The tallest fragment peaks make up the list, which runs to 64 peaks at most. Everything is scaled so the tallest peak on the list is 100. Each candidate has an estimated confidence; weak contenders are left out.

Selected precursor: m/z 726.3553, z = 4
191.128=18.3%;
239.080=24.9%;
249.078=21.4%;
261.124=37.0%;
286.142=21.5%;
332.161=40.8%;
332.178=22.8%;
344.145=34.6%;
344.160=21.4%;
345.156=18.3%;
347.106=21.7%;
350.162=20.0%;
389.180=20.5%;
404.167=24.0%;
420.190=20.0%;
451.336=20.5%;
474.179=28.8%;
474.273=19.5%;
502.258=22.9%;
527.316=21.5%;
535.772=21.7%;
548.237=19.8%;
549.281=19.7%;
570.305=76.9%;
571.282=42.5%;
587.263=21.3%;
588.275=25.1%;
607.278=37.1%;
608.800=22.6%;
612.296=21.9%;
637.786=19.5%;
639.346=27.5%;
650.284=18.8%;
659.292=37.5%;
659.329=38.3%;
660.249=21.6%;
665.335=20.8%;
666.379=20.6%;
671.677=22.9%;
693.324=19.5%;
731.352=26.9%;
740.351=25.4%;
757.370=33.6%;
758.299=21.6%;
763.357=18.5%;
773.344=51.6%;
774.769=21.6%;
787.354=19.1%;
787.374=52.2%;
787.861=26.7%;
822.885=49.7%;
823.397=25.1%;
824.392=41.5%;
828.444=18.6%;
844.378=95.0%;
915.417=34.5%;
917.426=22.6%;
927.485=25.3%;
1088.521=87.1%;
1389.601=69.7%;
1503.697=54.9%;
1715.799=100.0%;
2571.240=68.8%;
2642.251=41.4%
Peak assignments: none made
Call: not identified

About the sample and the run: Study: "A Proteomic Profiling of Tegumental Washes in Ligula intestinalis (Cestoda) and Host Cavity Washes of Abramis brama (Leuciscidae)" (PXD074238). Sample details: extract: PBS wash with protease inhibitors. Proteolysis: trypsin. Recorded on timsTOF Pro.